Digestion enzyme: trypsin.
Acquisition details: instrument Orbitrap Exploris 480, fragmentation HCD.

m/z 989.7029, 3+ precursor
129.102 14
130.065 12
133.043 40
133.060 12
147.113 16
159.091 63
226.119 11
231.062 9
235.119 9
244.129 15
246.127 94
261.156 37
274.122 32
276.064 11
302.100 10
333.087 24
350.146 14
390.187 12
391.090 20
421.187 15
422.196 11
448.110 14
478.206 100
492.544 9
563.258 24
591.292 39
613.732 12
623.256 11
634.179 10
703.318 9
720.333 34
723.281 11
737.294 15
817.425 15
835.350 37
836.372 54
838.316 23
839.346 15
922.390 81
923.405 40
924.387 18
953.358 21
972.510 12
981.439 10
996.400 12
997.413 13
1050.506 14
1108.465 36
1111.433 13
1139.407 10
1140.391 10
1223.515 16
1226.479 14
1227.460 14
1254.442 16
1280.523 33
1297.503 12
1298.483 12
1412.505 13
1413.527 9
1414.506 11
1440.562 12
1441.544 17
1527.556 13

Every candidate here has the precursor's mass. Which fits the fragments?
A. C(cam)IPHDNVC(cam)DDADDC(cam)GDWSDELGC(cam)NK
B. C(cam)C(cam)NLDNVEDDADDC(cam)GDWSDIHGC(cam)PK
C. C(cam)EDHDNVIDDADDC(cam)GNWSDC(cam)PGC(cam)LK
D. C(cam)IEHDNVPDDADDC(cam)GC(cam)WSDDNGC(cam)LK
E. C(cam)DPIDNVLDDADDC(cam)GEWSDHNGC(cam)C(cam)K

The answer is A. Matched b and y ions stand at 23 for A, 1 for B, 1 for C, 3 for D and 2 for E.

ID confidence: 0.99
Marked peaks: 129.102 (y1-H2O) | 133.043 (a1) | 147.113 (y1) | 159.091 (immonium W) | 231.062 (internal DD) | 235.119 (internal PH) | 244.129 (y2-NH3) | 246.127 (a2) | 261.156 (y2) | 274.122 (b2) | 276.064 (internal C(cam)D) | 302.100 (internal DDA) | 333.087 (internal DC(cam)G) | 350.146 (internal PHD) | 391.090 (internal C(cam)DD) | 421.187 (y3) | 448.110 (internal DDC(cam)G) | 478.206 (y4) | 563.258 (internal PHDNV) | 591.292 (y5) | 613.732 (b10++) | 623.256 (b5) | 703.318 (y6-NH3) | 720.333 (y6) | 737.294 (b6) | 835.350 (y7) | 836.372 (b7) | 922.390 (y8) | 996.400 (b8) | 1108.465 (y9) | 1111.433 (b9) | 1223.515 (y10) | 1226.479 (b10) | 1280.523 (y11) | 1297.503 (b11) | 1412.505 (b12) | 1440.562 (y12) | 1527.556 (b13)